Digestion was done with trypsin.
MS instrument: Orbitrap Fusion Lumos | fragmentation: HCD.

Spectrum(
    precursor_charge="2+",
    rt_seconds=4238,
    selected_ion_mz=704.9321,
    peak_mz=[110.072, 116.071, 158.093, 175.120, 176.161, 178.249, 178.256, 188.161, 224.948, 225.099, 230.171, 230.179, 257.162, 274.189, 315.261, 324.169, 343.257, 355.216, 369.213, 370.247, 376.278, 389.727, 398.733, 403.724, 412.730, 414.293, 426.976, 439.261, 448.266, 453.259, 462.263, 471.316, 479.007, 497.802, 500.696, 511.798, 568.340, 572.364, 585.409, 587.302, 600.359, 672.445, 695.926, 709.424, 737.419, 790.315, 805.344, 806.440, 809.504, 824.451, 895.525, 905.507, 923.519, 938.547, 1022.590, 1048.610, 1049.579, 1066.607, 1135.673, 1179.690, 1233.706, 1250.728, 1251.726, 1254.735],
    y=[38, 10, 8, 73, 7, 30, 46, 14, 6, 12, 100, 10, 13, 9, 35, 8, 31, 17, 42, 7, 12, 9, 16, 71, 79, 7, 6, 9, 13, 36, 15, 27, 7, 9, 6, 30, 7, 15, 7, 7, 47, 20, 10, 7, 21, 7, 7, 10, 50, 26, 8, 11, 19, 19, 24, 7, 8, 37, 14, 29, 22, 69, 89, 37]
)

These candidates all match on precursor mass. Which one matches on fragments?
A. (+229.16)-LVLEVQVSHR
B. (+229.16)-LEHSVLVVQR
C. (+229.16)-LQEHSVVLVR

Final answer: C, (+229.16)-LQEHSVVLVR.

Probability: 99%
Marked peaks: 175.120 = y1 | 274.189 = y2 | 585.409 = y5 | 672.445 = y6 | 809.504 = y7 | 938.547 = y8 | 1066.607 = y9 | 343.257 = b1 | 471.316 = b2 | 600.359 = b3 | 737.419 = b4 | 824.451 = b5 | 412.730 = b5++ | 923.519 = b6 | 462.263 = b6++ | 1022.590 = b7 | 511.798 = b7++ | 1135.673 = b8 | 568.340 = b8++ | 158.093 = y1-NH3 | 257.162 = y2-NH3 | 370.247 = y3-NH3 | 1049.579 = y9-NH3 | 806.440 = b5-H2O | 403.724 = b5-H2O++ | 905.507 = b6-H2O | 453.259 = b6-H2O++ | 315.261 = a1 | 572.364 = a3 | 709.424 = a4 | 895.525 = a6 | 695.926 = prec-H2O++ | 225.099 = int. HS | 324.169 = int. HSV | 110.072 = immonium H | 230.171 = tag ion